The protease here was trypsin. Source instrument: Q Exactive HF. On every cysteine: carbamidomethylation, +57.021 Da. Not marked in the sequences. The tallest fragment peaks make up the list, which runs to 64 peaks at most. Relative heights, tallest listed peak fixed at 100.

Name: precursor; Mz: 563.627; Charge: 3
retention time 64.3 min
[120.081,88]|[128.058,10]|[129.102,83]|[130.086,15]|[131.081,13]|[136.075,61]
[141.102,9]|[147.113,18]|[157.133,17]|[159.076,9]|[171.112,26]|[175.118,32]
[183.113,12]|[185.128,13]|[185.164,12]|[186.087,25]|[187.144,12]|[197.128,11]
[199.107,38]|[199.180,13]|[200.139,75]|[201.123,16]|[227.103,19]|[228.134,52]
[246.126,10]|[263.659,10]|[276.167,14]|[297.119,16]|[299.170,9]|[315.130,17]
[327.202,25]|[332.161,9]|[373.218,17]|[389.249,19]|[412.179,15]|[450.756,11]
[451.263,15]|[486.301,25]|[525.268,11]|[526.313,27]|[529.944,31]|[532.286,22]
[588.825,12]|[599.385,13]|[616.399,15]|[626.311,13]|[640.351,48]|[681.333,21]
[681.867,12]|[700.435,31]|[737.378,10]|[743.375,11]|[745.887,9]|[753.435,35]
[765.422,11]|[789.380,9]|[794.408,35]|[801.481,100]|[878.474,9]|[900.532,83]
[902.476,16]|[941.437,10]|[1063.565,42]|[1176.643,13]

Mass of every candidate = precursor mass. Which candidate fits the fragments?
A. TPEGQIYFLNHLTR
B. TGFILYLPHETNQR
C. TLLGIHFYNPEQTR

A; TPEGQIYFLNHLTR. Matching the b and y ions to the spectrum gives 17 for A, 3 for B and 4 for C.

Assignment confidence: probable, 90%
Identified fragments:
mz,ion
175.12,y(1)
276.17,y(2)
389.25,y(3)
526.31,y(4)
263.66,y(4)^2
640.35,y(5)
753.44,y(6)
450.76,y(7)^2
1063.57,y(8)
532.29,y(8)^2
1176.64,y(9)
588.83,y(9)^2
745.89,y(12)^2
794.41,y(13)^2
529.94,y(13)^3
199.11,b(2)
626.31,b(6)
789.38,b(7)
737.38,y(12)-NH3^2
171.11,a(2)
297.12,int. EGQ-H2O
299.17,int. GQI
315.13,int. EGQ
412.18,int. PEGQ
525.27,int. PEGQI
120.08,immonium F
136.08,immonium Y